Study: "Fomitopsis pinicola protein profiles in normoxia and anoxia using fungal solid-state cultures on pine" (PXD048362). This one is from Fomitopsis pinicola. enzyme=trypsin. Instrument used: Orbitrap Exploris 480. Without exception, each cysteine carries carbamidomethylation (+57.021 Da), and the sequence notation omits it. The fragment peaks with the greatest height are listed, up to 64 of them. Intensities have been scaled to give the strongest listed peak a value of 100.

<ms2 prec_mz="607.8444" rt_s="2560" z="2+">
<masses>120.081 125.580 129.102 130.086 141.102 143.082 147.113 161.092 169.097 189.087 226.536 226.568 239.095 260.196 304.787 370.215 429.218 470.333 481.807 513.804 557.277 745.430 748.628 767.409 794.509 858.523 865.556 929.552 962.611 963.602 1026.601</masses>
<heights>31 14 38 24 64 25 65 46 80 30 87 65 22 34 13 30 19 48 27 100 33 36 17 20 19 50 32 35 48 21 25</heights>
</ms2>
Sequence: STPALM(+15.99)QPIIK [high]
Modifications: oxidation on M6 | Chemical formula: C54H95N13O16S | Mass error: +0.2 ppm | Intensity explained: 63% | Protein match: Amidohydrolase-related domain-containing protein (FOMPIDRAFT_1062698, S8DWF2) | Position in protein: 275-285 | Observed mass: 1213.674 Da | Stretches of unproven order: S1-T2, A4-L5, M6-Q7, P8-I9
Explained peaks: 129.102 y1-H2O, 130.086 y1-NH3, 141.102 int PA-CO, 147.113 y1, 161.092 a2, 169.097 int PA, 189.087 b2, 260.196 y2, 429.218 int PALM(+15.99), 470.333 y4, 481.807 y9-CH4SO 2+, 513.804 y9 2+, 557.277 int PALM(+15.99)Q, 745.430 y6, 794.509 y7-CH4SO, 865.556 y8-CH4SO, 929.552 y8, 1026.601 y9